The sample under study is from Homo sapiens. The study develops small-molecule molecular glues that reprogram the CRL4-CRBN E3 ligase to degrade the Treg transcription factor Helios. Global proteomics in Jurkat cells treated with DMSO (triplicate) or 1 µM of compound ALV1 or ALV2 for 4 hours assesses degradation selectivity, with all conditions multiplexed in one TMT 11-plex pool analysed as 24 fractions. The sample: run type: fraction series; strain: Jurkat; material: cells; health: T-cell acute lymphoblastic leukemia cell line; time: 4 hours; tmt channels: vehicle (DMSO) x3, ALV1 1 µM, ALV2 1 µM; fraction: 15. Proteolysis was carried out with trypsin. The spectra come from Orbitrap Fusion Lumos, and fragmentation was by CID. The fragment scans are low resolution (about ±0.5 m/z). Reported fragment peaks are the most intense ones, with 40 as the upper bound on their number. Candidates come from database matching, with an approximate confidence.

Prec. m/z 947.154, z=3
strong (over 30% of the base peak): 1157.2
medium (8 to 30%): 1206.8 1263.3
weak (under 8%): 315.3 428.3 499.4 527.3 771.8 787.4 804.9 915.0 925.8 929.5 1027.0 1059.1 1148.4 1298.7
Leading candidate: NEALVPVNSSLQEAWGK(+229.16)PEEEQR
ID confidence: 90%
Elemental formula: C120[13C]4H196N33[15N]O42
Theoretical neutral mass: 2838.4351 Da
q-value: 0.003
Order not fixed by the main ion series: N1-E2, P6-S10, L11-K17, P18-R23
Peak annotations:
315.3: b3
428.3: b4
527.3: b5
771.8: y18 3+
787.4: y6
915.0: y13 2+
1027.0: b17 2+
1157.2: y18 2+
1206.8: y19 2+
1263.3: y20 2+
1298.7: y21 2+